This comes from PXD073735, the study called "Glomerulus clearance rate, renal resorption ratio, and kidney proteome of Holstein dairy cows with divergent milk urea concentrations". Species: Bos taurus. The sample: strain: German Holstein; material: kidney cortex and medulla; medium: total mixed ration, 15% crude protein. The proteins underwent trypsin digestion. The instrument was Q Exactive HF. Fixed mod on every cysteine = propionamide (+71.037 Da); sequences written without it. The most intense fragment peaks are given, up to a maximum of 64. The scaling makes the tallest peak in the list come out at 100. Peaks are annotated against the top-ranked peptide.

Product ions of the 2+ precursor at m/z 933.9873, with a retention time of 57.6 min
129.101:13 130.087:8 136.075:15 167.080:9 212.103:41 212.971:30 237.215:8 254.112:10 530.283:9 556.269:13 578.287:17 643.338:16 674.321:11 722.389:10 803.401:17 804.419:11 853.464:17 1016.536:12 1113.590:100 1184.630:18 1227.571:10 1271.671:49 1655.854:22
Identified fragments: [(1113.590, "y9"), (1271.671, "y11"), (212.103, "b2"), (1655.854, "y15"), (1184.630, "y10"), (578.287, "b6-H2O"), (853.464, "y7"), (643.338, "y5"), (136.075, "imm Y"), (1016.536, "y8")]
Top candidate: PNPSSISAPYPLPEEIR
Conf.: 0.90
Formula: C84H131N21O27
Monoisotopic mass: 1865.9523 Da
Precursor mass error: +4.1 ppm
Backbone bonds with an ion: 7 of 16
Protein match: Src kinase-associated phosphoprotein 2 (SKAP2, Q32LP7)
Order not shown by the fragments: P1-N2, P3-I6, P11-L12, P13-R17